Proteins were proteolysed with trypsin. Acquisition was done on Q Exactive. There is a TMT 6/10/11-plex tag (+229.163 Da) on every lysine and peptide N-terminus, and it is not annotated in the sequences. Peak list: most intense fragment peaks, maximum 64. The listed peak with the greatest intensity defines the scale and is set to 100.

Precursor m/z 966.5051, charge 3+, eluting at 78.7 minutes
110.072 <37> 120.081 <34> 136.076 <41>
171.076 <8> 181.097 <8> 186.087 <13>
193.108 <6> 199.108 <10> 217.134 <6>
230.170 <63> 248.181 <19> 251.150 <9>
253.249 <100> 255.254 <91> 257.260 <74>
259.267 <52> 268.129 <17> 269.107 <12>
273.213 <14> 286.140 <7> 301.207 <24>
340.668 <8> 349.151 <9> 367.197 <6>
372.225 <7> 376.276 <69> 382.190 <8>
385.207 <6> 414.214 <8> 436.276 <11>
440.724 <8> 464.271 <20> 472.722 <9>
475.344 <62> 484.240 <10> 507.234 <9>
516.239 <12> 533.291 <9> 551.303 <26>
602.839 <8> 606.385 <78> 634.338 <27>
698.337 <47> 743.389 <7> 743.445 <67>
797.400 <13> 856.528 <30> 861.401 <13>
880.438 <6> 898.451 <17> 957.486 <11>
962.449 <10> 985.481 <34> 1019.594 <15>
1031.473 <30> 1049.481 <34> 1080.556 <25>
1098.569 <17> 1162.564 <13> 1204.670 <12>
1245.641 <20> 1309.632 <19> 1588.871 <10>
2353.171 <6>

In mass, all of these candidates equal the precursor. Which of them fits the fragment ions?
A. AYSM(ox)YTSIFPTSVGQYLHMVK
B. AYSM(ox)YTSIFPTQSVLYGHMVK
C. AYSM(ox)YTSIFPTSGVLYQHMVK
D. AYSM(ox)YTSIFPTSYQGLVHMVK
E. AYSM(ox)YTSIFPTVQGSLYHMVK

Candidate A. Ion matches (b and y): 19 for A, 15 for B, 15 for C, 15 for D and 16 for E.

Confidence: 0.99
Peaks accounted for:
376.276 → y1 +K
475.344 → y2 +V
606.385 → y3 +M
743.445 → y4 +H
372.225 → y4^2
856.528 → y5 +L
1019.594 → y6 +Y
1204.670 → y8 +GQ
602.839 → y8^2
1588.871 → y12
301.207 → b1 +A
464.271 → b2 +Y
551.303 → b3 +S
698.337 → b4 +M(ox)
861.401 → b5 +Y
962.449 → b6 +T
1049.481 → b7 +S
1162.564 → b8 +I
1309.632 → b9 +F
533.291 → b3-18
634.338 → b4-64
797.400 → b5-64
898.451 → b6-64
985.481 → b7-64
1031.473 → b7-18
1098.569 → b8-64
1245.641 → b9-64
273.213 → a1
436.276 → a2
181.097 → internal PT-18
186.087 → internal GQ
199.108 → internal PT
251.150 → internal LH
268.129 → internal PTS-18
269.107 → internal HM
286.140 → internal PTS
349.151 → internal GQY
382.190 → internal LHM
385.207 → internal PTSV
414.214 → internal YLH
110.072 → Imm-H
120.081 → Imm-F
136.076 → Imm-Y
230.170 → intact tag